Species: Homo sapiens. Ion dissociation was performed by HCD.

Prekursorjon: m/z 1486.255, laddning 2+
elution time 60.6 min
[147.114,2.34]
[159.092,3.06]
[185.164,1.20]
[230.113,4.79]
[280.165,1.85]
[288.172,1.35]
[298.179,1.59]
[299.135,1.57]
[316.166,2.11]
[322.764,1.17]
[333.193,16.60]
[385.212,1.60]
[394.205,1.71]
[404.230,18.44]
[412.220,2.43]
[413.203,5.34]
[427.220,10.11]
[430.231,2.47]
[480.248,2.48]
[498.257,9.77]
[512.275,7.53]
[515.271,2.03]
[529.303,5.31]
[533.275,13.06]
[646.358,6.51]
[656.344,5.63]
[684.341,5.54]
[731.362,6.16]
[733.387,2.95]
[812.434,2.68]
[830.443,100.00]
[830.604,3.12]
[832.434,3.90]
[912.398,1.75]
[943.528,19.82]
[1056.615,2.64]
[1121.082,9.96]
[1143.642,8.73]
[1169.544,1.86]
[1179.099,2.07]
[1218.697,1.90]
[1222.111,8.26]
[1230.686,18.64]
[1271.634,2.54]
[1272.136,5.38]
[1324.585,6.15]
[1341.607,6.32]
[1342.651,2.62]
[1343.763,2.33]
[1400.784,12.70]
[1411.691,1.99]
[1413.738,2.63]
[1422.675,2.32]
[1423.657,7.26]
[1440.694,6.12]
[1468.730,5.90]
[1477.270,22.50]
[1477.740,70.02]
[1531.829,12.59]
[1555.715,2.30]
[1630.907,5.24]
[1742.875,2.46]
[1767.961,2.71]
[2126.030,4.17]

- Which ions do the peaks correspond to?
  147.114 y(1) +K, 333.193 y(2) +W, 404.230 y(3) +A, 533.275 y(4) +E, 646.358 y(5) +L, 733.387 y(6) +S, 830.443 y(7) +P, 943.528 y(8) +L, 1056.615 y(9) +L, 1143.642 y(10) +S, 1230.686 y(11) +S, 1343.763 y(12) +I, 1400.784 y(13) +G, 1531.829 y(14) +M, 1630.907 y(15) +V, 1767.961 y(16) +H, 1121.082 y(20)^2+, 1222.111 y(22)^2+ +SD, 1271.634 y(23)^2+ +V, 230.113 b(2) +QT, 430.231 b(4) +SL, 529.303 b(5) +V, 731.362 b(7) +SD, 1341.607 b(12), 1440.694 b(13) +V, 316.166 y(2)-17, 515.271 y(4)-18, 812.434 y(7)-18, 299.135 b(3)-18, 412.220 b(4)-18, 413.203 b(4)-17, 512.275 b(5)-17, 1324.585 b(12)-17, 1422.675 b(13)-18, 1423.657 b(13)-17, 1477.270 prec-18^2+, 1477.740 prec-17^2+, 280.165 internal LPS-18, 298.179 internal LPS, 427.220 internal PSLE, 498.257 internal PSLEA, 684.341 internal PSLEAW, 159.092 immonium W, 1272.136 y(23)^2+ iso1

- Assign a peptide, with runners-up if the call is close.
  QTSLVSDGETWHVMGISSLLPSLEAWK
Confidence: firm
Next best: none